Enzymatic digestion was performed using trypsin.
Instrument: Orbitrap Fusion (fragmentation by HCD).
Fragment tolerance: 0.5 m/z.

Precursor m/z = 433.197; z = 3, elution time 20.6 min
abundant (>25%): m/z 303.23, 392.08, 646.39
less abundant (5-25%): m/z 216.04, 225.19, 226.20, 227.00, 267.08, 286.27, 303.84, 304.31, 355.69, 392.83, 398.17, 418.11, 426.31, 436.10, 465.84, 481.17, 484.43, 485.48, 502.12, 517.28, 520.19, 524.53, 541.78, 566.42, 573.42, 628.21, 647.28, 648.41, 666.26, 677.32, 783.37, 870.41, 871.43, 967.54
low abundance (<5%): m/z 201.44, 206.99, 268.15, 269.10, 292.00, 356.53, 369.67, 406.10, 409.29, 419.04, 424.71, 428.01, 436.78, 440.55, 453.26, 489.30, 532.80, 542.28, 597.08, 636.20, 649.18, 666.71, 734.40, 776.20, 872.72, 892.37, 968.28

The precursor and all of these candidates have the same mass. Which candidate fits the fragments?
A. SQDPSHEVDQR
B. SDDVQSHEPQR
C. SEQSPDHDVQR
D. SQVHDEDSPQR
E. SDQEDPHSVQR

Best fit: A

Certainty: near certain, 99%
Annotated peaks: 303.23 y2; 392.08 y6^2; 646.39 y5; 517.28 y4; 870.41 y7; 216.04 b2; 783.37 y6; 484.43 y8^2; 647.28 y5 M+1; 418.11 y3; 436.10 y7^2; 967.54 y8; 541.78 y9^2; 419.04 y3 M+1